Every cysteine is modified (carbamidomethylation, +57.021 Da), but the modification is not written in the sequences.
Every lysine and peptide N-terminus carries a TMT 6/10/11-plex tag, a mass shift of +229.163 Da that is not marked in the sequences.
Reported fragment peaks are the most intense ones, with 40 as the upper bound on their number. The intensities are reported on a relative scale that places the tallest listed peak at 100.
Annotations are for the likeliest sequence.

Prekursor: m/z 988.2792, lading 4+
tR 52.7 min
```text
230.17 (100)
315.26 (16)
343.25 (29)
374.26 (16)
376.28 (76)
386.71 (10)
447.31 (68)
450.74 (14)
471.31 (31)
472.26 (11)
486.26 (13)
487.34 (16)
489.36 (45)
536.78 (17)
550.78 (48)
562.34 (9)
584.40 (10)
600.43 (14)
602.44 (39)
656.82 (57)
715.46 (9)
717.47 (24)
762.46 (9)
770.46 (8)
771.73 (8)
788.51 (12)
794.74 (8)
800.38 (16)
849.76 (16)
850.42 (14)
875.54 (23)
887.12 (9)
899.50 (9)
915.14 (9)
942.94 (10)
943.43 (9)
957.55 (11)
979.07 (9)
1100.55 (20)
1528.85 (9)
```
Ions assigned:
376.28  y1
489.36  y2
602.44  y3
717.47  y4
788.51  y5
875.54  y6
386.71  b4(2+)
450.74  b5(2+)
486.26  b6(2+)
1100.55  b7
550.78  b7(2+)
656.82  b9(2+)
800.38  b12(2+)
942.94  b15(2+)
771.73  b17(3+)
849.76  b19(3+)
230.17  whole tag
Best hit: QREEQAEPDGTEVADKAAYLTSLNSADLLK
How sure: 0.99
Modified residues: only the fixed ones
Formula: C162[13C]12H284N41[15N]3O59
Calculated mass: 3949.0889 Da
Share of listed intensity explained: 60%
Taxon: Mus musculus
Observed mass: 3949.088 Da
Order not shown by the fragments: Q1-E4, P8-D9, G10-E12, V13-D15, K16-A17, A18-Y19, L20-N24

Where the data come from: Taxonomy: Mus musculus. Experimental condition: strain: C57BL/6 background; material: tibialis anterior muscle; health: mixed: healthy and Duchenne muscular dystrophy models; multiplexed genotypes: wild type, mdx, mdx52 (3 mice each); fraction: IEF fraction 28. Protease for the digest: trypsin. The measurements used Q Exactive as the mass spectrometer and HCD for fragmentation.